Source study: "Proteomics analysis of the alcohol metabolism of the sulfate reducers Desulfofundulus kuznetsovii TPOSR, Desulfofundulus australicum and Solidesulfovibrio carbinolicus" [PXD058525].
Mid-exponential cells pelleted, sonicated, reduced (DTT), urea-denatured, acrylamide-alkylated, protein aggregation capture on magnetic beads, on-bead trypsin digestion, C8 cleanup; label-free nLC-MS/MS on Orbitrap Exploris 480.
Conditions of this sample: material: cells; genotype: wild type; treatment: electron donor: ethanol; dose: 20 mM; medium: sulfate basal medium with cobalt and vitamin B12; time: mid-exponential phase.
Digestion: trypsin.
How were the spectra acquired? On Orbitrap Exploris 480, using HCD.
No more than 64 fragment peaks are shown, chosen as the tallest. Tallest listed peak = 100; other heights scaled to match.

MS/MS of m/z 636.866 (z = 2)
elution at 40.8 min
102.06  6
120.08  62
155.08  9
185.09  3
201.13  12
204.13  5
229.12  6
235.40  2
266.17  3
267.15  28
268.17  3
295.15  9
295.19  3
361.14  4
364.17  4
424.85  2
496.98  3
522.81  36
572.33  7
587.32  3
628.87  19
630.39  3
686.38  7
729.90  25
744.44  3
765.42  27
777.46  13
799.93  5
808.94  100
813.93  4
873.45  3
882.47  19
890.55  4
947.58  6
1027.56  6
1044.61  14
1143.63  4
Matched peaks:
204.13 → y2
630.39 → y6
777.46 → y7
1044.61 → y10
522.81 → y10++
587.32 → y11++
229.12 → b2
201.13 → a2
268.17 → int(PGI)
102.06 → immonium E
120.08 → immonium F
Suggested sequence: VEPGIFEAILGK [0.90]
Mods: none
Molecular formula: C60H97N13O17
Theoretical neutral mass: 1271.7125 Da
Bonds covered: 5 of 11
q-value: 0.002
From protein: Ubiquinol oxidase polypeptide II (cyoA, A0A4P6HNU3)
Location: 267-278
Order taken from the database: P3-I5, E7-L10, G11-K12